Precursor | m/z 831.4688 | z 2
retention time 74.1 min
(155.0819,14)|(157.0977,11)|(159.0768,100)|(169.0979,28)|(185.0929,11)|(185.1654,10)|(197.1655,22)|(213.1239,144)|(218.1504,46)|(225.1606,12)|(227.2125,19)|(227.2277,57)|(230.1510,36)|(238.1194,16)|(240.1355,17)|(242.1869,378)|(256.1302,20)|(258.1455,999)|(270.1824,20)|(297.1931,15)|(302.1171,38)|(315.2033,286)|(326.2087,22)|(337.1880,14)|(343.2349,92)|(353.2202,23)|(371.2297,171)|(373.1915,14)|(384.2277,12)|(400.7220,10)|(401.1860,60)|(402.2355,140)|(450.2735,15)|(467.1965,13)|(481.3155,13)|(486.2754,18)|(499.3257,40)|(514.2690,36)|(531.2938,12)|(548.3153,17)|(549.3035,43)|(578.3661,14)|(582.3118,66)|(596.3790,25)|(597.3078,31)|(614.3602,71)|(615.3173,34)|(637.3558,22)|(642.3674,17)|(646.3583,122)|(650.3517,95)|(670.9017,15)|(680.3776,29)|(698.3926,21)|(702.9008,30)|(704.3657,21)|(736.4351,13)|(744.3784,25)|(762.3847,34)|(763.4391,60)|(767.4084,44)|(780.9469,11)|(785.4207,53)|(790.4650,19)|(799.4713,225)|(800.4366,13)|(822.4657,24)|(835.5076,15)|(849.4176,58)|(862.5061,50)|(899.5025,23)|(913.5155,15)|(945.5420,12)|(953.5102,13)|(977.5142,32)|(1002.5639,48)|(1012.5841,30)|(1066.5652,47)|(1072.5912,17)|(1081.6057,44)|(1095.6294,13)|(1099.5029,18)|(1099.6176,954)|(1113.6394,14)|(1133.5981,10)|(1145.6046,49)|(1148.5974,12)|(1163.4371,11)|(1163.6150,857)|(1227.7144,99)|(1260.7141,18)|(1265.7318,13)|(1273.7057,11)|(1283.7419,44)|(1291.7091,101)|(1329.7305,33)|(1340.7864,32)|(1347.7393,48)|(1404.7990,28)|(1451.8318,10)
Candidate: TGVLKPGM(ox)VLTFSPAK
Match probability: 0.99
Share of listed intensity explained: 87%; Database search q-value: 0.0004; Taxon: Danio rerio; Observed mass: 1660.923 Da; Termini: one end was not made by the enzyme
Assigned peaks: 218.1504 = y2, 315.2033 = y3, 402.2355 = y4, 549.3035 = y5, 650.3517 = y6, 763.4391 = y7, 862.5061 = y8, 1066.5652 = y10, 1163.6150 = y11, 582.3118 = y11++, 1291.7091 = y12, 646.3583 = y12++, 1404.7990 = y13, 702.9008 = y13++, 780.9469 = y15++, 159.0768 = b2, 258.1455 = b3, 371.2297 = b4, 499.3257 = b5, 596.3790 = b6, 800.4366 = b8, 400.7220 = b8++, 899.5025 = b9, 1012.5841 = b10, 1113.6394 = b11, 1260.7141 = b12, 1347.7393 = b13, 297.1931 = y3-H2O, 384.2277 = y4-H2O, 531.2938 = y5-H2O, 945.5420 = y9-CH4SO, 1002.5639 = y10-CH4SO, 1099.6176 = y11-CH4SO, 1145.6046 = y11-H2O, 1227.7144 = y12-CH4SO, 1273.7057 = y12-H2O, 614.3602 = y12-CH4SO++, 637.3558 = y12-H2O++, 670.9017 = y13-CH4SO++, 240.1355 = b3-H2O, 353.2202 = b4-H2O, 481.3155 = b5-H2O, 578.3661 = b6-H2O, 736.4351 = b8-CH4SO, 835.5076 = b9-CH4SO, 1095.6294 = b11-H2O, 548.3153 = b11-H2O++, 1283.7419 = b13-CH4SO, 1329.7305 = b13-H2O, 1451.8318 = b15-CH4SO, 230.1510 = a3, 343.2349 = a4, 799.4713 = parent-CH4SO++, 822.4657 = parent-H2O++, 155.0819 = internal PG, 157.0977 = internal GV, 169.0979 = internal PA, 185.0929 = internal SP, 238.1194 = internal SPA-H2O, 242.1869 = internal LK, 256.1302 = internal SPA, 270.1824 = internal GVL, 302.1171 = internal PGM(ox), 401.1860 = internal PGM(ox)V, 514.2690 = internal PGM(ox)VL, 615.3173 = internal PGM(ox)VLT

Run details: The sample originates from Danio rerio. enzyme=trypsin. MS2 fragmentation method: HCD.